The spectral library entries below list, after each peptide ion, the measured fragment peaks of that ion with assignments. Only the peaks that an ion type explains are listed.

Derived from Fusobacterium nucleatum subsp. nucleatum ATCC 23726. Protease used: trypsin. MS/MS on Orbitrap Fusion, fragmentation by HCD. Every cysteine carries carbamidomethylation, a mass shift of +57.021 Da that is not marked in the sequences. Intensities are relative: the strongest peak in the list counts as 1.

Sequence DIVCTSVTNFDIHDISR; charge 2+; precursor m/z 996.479
[229.12, 1.000] b2;
[1217.59, 0.956] y10;
[201.12, 0.943] a2;
[740.41, 0.633] y6;
[1403.69, 0.451] y12;
[375.24, 0.428] y3;
[627.32, 0.406] y5;
[1504.74, 0.364] y13;
[1116.55, 0.356] y9;
[328.19, 0.313] b3;
[1002.50, 0.292] y8;
[1664.77, 0.284] y14;
[1316.66, 0.266] y11;
[490.26, 0.259] y4;
[175.12, 0.239] y1;
[855.43, 0.214] y7;
[262.09, 0.196] internal CT;
[260.11, 0.176] internal VC;
[331.11, 0.169] internal CTS-H2O;
[262.15, 0.147] y2;
[366.18, 0.080] internal DIH;
[361.16, 0.079] internal VCT;
[1486.73, 0.072] y13-H2O;
[488.22, 0.066] b4;
[349.12, 0.060] internal CTS
Est. probability: 0.99

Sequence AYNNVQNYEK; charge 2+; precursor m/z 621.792
[136.08, 1.000] immonium Y;
[207.11, 0.708] a2;
[147.11, 0.535] y1;
[129.10, 0.266] y1-H2O;
[681.32, 0.214] y5;
[664.30, 0.189] y5-NH3;
[553.26, 0.173] y4;
[1008.48, 0.170] y8;
[780.39, 0.152] y6;
[235.11, 0.150] b2;
[130.09, 0.133] y1-NH3;
[439.22, 0.117] y3;
[894.43, 0.102] y7;
[258.15, 0.099] y2-H2O;
[663.31, 0.090] y5-H2O;
[328.16, 0.083] internal NNV;
[276.16, 0.074] y2;
[991.45, 0.065] y8-NH3;
[342.18, 0.050] internal NVQ;
[536.24, 0.047] y4-NH3;
[389.15, 0.045] internal NYE-H2O;
[877.41, 0.044] y7-NH3;
[407.16, 0.042] internal NYE;
[406.17, 0.041] internal QNY;
[446.17, 0.036] b4-NH3;
[456.22, 0.034] internal NNVQ;
[349.15, 0.032] b3;
[535.22, 0.032] internal QNYE;
[463.19, 0.031] b4;
[562.26, 0.029] b5;
[545.24, 0.021] b5-NH3;
[392.16, 0.018] internal YNN
Est. probability: 0.99

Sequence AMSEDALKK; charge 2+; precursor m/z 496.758
[175.09, 1.000] a2;
[790.43, 0.905] y7;
[129.10, 0.855] y1-H2O;
[403.15, 0.432] internal SEDA;
[275.21, 0.359] y2;
[147.11, 0.318] y1;
[332.11, 0.250] internal SED;
[574.36, 0.236] y5;
[203.09, 0.229] b2;
[130.09, 0.186] y1-NH3;
[104.05, 0.170] immonium M;
[459.33, 0.167] y4;
[703.40, 0.113] y6;
[388.29, 0.104] y3;
[257.20, 0.085] y2-H2O;
[316.11, 0.063] internal EDA;
[921.47, 0.062] y8;
[395.72, 0.053] y7++;
[772.42, 0.050] y7-H2O;
[272.11, 0.042] b3-H2O;
[300.16, 0.040] internal DAL;
[290.12, 0.036] b3;
[343.20, 0.035] y6-H2O++;
[685.39, 0.032] y6-H2O;
[258.18, 0.029] y2-NH3
Est. probability: 0.99